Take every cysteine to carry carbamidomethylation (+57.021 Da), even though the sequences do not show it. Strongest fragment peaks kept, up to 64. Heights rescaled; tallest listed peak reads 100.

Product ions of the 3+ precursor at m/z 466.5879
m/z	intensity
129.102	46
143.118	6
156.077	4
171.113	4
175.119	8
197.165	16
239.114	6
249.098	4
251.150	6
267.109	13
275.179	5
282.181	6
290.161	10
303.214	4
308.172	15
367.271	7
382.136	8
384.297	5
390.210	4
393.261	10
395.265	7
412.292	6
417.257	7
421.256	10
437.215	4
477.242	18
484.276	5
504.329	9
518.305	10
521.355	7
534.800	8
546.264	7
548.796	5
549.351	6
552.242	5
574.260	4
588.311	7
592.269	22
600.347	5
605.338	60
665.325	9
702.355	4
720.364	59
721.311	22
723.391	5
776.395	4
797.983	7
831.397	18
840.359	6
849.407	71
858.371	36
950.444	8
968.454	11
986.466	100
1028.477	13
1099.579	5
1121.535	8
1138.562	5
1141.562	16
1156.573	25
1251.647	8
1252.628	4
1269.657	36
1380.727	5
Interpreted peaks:
129.102: y_1-H2O
143.118: int(LG-CO)
171.113: int(LG)
239.114: int(HE-CO)
249.098: int(HE-H2O)
251.150: int(IH)
267.109: int(HE)
275.179: b_5++
282.181: b_3-NH3
303.214: y_2
308.172: int(GIH)
382.136: int(HED)
384.297: a_4
395.265: b_4-NH3
412.292: b_4
417.257: y_3
421.256: int(LGIH)
437.215: int(GIHE)
518.305: y_4
521.355: a_5
549.351: b_5
588.311: y_5-NH3
605.338: y_5
702.355: y_6-H2O
720.364: y_6
776.395: b_7-NH3
831.397: y_7-H2O
849.407: y_7
968.454: y_8-H2O
986.466: y_8
1138.562: y_10-H2O
1156.573: y_10
1251.647: b_11
1252.628: y_11-NH3
1269.657: y_11
Best hit: KLGIHEDSTNRK 99%
Modifications: none
Molecular formula: C58H100N20O20
Theoretical neutral mass: 1396.7423 Da
Precursor mass error: -0.3 ppm
Intensity explained: 68%
Bond coverage: 10 of 11
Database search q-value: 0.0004

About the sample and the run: The biological source of the sample is Caenorhabditis elegans. Recorded for this sample: strain: syp-4::ha(ie29); gfp::cosa-1(meIs8); genotype: HA-tagged SYP-4, GFP-tagged COSA-1; material: meiotic nuclei from germline; time: young adult (48 hours after L1); medium: peptone-enriched nematode growth medium with E. coli OP50; treatment: bait: anti-HA antibody (SYP-4::HA); extract: anti-HA immunoprecipitation, in-gel digestion. Cleavage enzyme: chymotrypsin.